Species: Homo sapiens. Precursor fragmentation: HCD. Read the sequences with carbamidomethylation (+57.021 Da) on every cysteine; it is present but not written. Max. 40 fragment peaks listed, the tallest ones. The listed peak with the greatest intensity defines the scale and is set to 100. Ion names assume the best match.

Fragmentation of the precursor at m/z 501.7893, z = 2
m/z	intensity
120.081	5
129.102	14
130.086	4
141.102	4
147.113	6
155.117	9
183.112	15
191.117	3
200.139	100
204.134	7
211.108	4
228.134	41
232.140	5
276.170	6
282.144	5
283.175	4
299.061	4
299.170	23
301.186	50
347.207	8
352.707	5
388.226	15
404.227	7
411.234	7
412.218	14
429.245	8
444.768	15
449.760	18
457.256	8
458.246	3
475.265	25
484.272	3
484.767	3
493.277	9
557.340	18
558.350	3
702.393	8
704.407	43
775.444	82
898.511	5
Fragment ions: 147.113 is y1, 204.134 is y2, 301.186 is y3, 429.245 is y4, 557.340 is y5, 704.407 is y6, 352.707 is y6^2, 775.444 is y7, 388.226 is y7^2, 444.768 is y8^2, 228.134 is b2, 299.170 is b3, 702.393 is b6, 129.102 is y1-H2O, 130.086 is y1-NH3, 283.175 is y3-H2O, 411.234 is y4-H2O, 412.218 is y4-NH3, 211.108 is b2-NH3, 282.144 is b3-NH3, 200.139 is a2, 493.277 is precursor-NH3^2, 276.170 is int. FK, 347.207 is int. AFK, 404.227 is int. FKQ, 475.265 is int. AFKQ, 120.081 is imm F
Top candidate: NLAFKQPGK
Match confidence: 99%
Formula: C46H75N13O12
Theoretical neutral mass: 1001.5658 Da
Mass error: -1.8 ppm
Intensity explained: 87%
Organism: Homo sapiens
Precursor neutral mass: 1001.564 Da
Order not shown by the fragments: none